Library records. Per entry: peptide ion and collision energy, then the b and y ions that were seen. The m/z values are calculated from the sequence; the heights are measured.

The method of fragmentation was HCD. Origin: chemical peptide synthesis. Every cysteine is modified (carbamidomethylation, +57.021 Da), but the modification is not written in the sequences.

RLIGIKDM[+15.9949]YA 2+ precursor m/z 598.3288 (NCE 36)
253.118 3752 "y2"
270.192 1207 "b2"
383.277 2345 "b3"
398.756 6992 "b7^2"
400.154 727 "y3"
472.273 2233 "b8^2"
553.382 10000 "b5"
643.276 716 "y5"
681.477 7393 "b6"
796.504 8926 "b7"
813.381 521 "y7"
943.539 563 "b8"

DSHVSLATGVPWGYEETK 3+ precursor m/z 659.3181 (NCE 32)
147.113 1433 "y1"
248.160 1952 "y2"
340.125 4417 "b3"
377.203 267 "y3"
406.201 348 "b8^2"
434.712 376 "b9^2"
439.194 6235 "b4"
456.709 278 "y7^2"
505.235 10000 "y8^2"
506.246 1454 "y4"
526.226 3594 "b5"
554.769 273 "y9^2"
639.310 3596 "b6"
669.309 672 "y5"
669.322 672 "y12^2"
710.347 4548 "b7"
726.330 5361 "y6"
800.376 211 "b15^2"
811.394 1025 "b8"
868.416 6304 "b9"
912.410 3872 "y7"
967.484 2072 "b10"
1009.463 6611 "y8"

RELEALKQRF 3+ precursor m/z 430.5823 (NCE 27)
166.086 190 "y1"
225.627 78 "y3^2"
264.642 455 "b4^2"
286.151 593 "b2"
289.674 2507 "y4^2"
300.161 309 "b5^2"
322.187 570 "y2"
346.216 1927 "y5^2"
381.735 4436 "y6^2"
399.235 2242 "b3"
446.256 161 "y7^2"
450.246 9131 "y3"
484.780 248 "b8^2"
502.798 367 "y8^2"
528.278 7773 "b4"
562.830 117 "b9^2"
567.319 389 "y9^2"
578.341 9800 "y4"
599.315 10000 "b5"
691.425 1914 "y5"
712.399 4321 "b6"
762.462 958 "y6"
840.494 255 "b7"
891.505 156 "y7"
1004.589 70 "y8"

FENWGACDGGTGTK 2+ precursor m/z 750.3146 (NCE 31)
147.113 1018 "y1"
248.160 408 "y2"
277.118 4766 "b2"
305.182 813 "y3"
391.161 2976 "b3"
398.169 198 "y8^2"
406.230 830 "y4"
463.251 777 "y5"
520.273 3201 "y6"
555.238 406 "y11^2"
577.241 290 "b4"
635.299 1555 "y7"
795.330 3123 "y8"
866.367 2681 "y9"
923.389 10000 "y10"
1109.468 2861 "y11"
1223.511 1639 "y12"
1352.554 176 "y13"

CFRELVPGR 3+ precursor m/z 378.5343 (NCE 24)
165.100 2427 "y3^2"
175.119 1656 "y1"
232.140 526 "y2"
297.129 733 "b4^2"
329.193 10000 "y3"
353.671 1454 "b5^2"
413.748 170 "y7^2"
428.262 581 "y4"
487.283 1309 "y8^2"
593.250 1599 "b4"
706.334 5649 "b5"
805.403 897 "b6"

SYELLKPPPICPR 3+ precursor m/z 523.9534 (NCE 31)
175.119 111 "y1"
251.103 2317 "b2"
272.172 264 "y2"
321.673 389 "y5^2"
370.200 1888 "y6^2"
380.145 1146 "b3"
416.234 82 "b7^2"
418.726 5249 "y7^2"
432.202 668 "y3"
464.761 122 "b8^2"
482.773 1332 "y8^2"
493.229 367 "b4"
513.287 37 "b9^2"
539.315 144 "y9^2"
545.286 543 "y4"
595.858 580 "y10^2"
606.313 137 "b5"
642.339 2085 "y5"
660.379 2130 "y11^2"
739.392 1879 "y6"
741.911 111 "y12^2"
831.461 166 "b7"
836.445 10000 "y7"
964.540 364 "y8"
1077.624 92 "y9"

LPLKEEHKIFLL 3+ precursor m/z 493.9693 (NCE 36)
132.102 10000 "y1"
211.144 7056 "b2"
245.186 3655 "y2"
324.228 324 "b3"
385.750 280 "y6^2"
392.254 466 "y3"
424.237 159 "b7^2"
450.271 1179 "y7^2"
452.323 351 "b4"
488.285 8042 "b8^2"
514.792 149 "y8^2"
544.827 2979 "b9^2"
578.840 2874 "y9^2"
581.366 448 "b5"
618.361 7251 "b10^2"
633.433 1273 "y5"
635.382 1698 "y10^2"
674.903 537 "b11^2"
683.908 1859 "y11^2"
710.408 457 "b6"
770.492 729 "y6"
847.467 817 "b7"
899.535 449 "y7"
975.562 2029 "b8"
1028.578 913 "y8"
1088.646 296 "b9"
1156.672 803 "y9"
1235.715 321 "b10"
1269.757 155 "y10"

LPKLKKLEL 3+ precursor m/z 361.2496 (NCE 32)
132.102 5469 "y1"
261.145 714 "y2"
339.239 3669 "b3"
354.760 1390 "b6^2"
436.302 3965 "y7^2"
475.823 1055 "b8^2"
484.829 10000 "y8^2"
502.324 4370 "y4"
630.419 5337 "y5"
708.513 1755 "b6"
743.503 6011 "y6"
871.598 4592 "y7"

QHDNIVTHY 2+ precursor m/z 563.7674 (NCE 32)
182.081 2434 "y1"
266.125 1151 "b2"
319.140 10000 "y2"
381.152 402 "b3"
420.188 5757 "y3"
473.230 2002 "b8^2"
495.195 443 "b4"
499.738 3701 "y8^2"
519.256 3389 "y4"
608.279 731 "b5"
632.340 979 "y5"
707.347 595 "b6"
746.383 2585 "y6"
808.395 695 "b7"
861.410 4070 "y7"
998.469 301 "y8"